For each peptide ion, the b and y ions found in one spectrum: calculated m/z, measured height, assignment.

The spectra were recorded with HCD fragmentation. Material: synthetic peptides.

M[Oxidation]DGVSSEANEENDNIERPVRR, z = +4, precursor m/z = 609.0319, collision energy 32
(175.119,87) (y1+)
(263.070,76) (b2+)
(320.091,43) (b3+)
(342.225,23) (y5++)
(419.159,29) (b4+)
(463.288,9) (y7++)
(506.192,12) (b5+)
(520.310,54) (y8++)
(527.341,7) (y4+)
(571.287,12) (y14+++)
(577.823,27) (y9++)
(614.301,13) (y15+++)
(634.845,100) (y10++)
(672.323,25) (y17+++)
(699.366,94) (y11++)
(722.266,12) (b7+)
(763.887,84) (y12++)
(820.909,72) (y13++)
(856.427,59) (y14++)
(920.948,10) (y15++)
(1007.980,11) (y17++)

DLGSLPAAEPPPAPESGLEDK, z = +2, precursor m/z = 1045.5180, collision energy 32
(147.113,2) (y1+)
(229.118,10) (b2+)
(262.140,2) (y2+)
(286.140,5) (b3+)
(373.172,13) (b4+)
(391.182,1) (y3+)
(486.256,5) (b5+)
(504.266,1) (y4+)
(561.288,2) (y5+)
(570.283,7) (y11++)
(583.309,1) (b6+)
(618.809,17) (y12++)
(648.320,4) (y6+)
(725.383,2) (b8+)
(802.894,5) (y16++)
(854.425,4) (b9+)
(859.436,1) (y17++)
(874.415,23) (y8+)
(945.452,2) (y9+)
(1042.505,15) (y10+)
(1139.558,27) (y11+)
(1216.621,1) (b13+)
(1236.611,100) (y12+)
(1365.653,5) (y13+)
(1436.690,3) (y14+)
(1507.728,1) (y15+)
(1604.780,15) (y16+)

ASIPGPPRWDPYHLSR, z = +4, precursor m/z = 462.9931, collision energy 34
(159.076,11) (b2+)
(175.119,12) (y1+)
(256.651,31) (y4++)
(258.142,7) (y6+++)
(262.151,12) (y2+)
(272.160,1) (b3+)
(338.182,7) (y5++)
(375.235,33) (y3+)
(386.709,53) (y6++)
(442.895,1) (y10+++)
(444.222,1) (y7++)
(475.246,26) (y11+++)
(494.253,14) (y12+++)
(512.294,51) (y4+)
(526.604,56) (y13+++)
(615.312,3) (y9++)
(663.839,24) (y10++)
(669.336,2) (b12++)
(675.357,15) (y5+)
(712.365,50) (y11++)
(740.876,100) (y12++)
(772.410,73) (y6+)
(789.402,31) (y13++)
(887.437,2) (y7+)
(1073.516,2) (y8+)